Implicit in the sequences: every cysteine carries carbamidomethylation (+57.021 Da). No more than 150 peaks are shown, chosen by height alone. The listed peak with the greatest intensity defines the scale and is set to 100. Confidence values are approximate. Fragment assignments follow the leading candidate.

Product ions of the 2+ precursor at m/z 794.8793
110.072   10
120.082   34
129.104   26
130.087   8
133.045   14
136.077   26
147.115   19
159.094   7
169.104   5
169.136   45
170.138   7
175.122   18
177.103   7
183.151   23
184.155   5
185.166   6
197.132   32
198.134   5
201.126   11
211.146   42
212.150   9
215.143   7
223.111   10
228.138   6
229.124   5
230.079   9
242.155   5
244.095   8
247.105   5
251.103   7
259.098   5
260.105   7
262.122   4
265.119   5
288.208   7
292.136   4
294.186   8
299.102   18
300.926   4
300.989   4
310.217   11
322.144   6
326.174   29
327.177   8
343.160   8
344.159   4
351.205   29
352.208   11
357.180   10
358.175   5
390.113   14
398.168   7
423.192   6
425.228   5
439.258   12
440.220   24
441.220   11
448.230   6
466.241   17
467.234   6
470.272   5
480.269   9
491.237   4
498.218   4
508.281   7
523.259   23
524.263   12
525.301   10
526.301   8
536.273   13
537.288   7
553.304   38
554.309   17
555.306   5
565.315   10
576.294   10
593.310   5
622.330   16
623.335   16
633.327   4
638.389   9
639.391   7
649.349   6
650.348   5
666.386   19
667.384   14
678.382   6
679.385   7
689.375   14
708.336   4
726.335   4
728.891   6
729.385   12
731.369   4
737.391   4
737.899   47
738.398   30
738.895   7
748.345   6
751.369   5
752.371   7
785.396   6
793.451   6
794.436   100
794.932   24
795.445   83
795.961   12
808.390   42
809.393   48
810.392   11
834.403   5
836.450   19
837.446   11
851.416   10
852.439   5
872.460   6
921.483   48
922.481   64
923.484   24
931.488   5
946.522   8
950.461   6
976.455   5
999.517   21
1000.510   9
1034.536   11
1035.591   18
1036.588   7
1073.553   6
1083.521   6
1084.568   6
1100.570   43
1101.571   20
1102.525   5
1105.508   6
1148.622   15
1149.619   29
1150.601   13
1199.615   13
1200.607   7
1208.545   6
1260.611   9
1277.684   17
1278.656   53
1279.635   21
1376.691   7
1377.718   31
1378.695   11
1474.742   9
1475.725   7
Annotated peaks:
F immonium 120.082
C(cam) immonium 133.045
Y immonium 136.077
y1 175.122
b2 230.079
y2 288.208
b3 390.113
y3 448.230
y4 576.294
y5 689.375
y6 836.450
y6 M+1 837.446
y7 999.517
y8-NH3 1083.521
y8 1100.570
y8 M+1 1101.571
y9 1199.615
Rank 1: DNCVTYFLQCLR
Confidence in the match: 0.99
Close rivals: none
Modifications: only the fixed ones; Molecular formula: C68H105N19O21S2; Calculated monoisotopic mass: 1587.7174 Da; Mass error: +16.8 ppm; Protein: Cyclic GMP-AMP synthase (CGAS, Q8N884); Position in protein: 465-476

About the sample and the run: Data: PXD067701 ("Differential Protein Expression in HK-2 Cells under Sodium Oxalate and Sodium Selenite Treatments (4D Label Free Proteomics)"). Sample organism: Homo sapiens. Sample conditions: strain: HK-2; material: cells. Proteins were proteolysed with trypsin. Measured on Q Exactive (HCD).